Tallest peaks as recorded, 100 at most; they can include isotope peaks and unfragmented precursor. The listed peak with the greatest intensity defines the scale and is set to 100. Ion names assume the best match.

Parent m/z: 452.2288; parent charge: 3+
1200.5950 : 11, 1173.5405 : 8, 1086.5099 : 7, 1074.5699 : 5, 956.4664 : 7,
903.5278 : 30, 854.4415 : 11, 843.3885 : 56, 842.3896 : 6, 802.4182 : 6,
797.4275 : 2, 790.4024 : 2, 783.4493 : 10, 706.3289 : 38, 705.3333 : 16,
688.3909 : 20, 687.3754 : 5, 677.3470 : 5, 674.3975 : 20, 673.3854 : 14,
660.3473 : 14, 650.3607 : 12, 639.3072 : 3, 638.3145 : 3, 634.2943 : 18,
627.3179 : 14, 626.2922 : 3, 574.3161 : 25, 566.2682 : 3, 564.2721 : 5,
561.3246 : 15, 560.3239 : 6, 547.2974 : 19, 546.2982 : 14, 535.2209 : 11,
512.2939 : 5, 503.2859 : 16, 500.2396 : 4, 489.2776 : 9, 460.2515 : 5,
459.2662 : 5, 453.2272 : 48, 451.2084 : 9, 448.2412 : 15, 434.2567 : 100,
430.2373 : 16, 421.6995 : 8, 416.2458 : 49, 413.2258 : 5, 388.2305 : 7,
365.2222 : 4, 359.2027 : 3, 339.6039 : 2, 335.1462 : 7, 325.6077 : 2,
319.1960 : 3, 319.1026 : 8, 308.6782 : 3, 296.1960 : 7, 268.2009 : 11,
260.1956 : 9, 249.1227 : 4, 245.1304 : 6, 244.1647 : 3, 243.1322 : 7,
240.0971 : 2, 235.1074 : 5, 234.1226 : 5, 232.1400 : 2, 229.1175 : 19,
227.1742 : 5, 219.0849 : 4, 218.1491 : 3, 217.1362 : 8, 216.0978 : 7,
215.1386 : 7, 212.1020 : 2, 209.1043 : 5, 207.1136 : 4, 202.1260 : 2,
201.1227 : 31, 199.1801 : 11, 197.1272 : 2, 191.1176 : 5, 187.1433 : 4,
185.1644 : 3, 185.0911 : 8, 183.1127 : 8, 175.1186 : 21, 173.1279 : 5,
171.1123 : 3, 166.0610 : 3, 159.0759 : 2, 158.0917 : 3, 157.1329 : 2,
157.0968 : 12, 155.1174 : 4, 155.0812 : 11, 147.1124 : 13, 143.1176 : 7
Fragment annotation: 175.1186 is y1, 232.1400 is y2, 388.2305 is y4, 459.2662 is y5, 546.2982 is y6, 706.3289 is y7, 843.3885 is y8, 956.4664 is y9, 1200.5950 is y11, 155.0812 is b2, 512.2939 is b5, 158.0917 is y1-NH3
Leading candidate: GPMIIHC[Carbamidomethyl]SAGVGR (99%)
Elemental formula: C56H95N19O16S2 | Monoisotopic mass: 1353.6646 Da | Share of listed intensity explained: 17% | Cleavages seen: 9 of 12 | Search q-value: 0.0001 | From protein: Receptor-type tyrosine-protein phosphatase O (PTPRO, Q16827) | Location: 1130-1142 | Organism: Homo sapiens | Measured neutral mass: 1353.665 Da

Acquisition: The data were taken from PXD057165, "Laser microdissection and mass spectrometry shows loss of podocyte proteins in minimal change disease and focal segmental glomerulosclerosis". The sample was prepared from Homo sapiens. The sample: material: kidney glomeruli (laser-microdissected, FFPE biopsy); clinical group: membranous nephropathy. The digesting enzyme was trypsin. These spectra were measured on Q Exactive.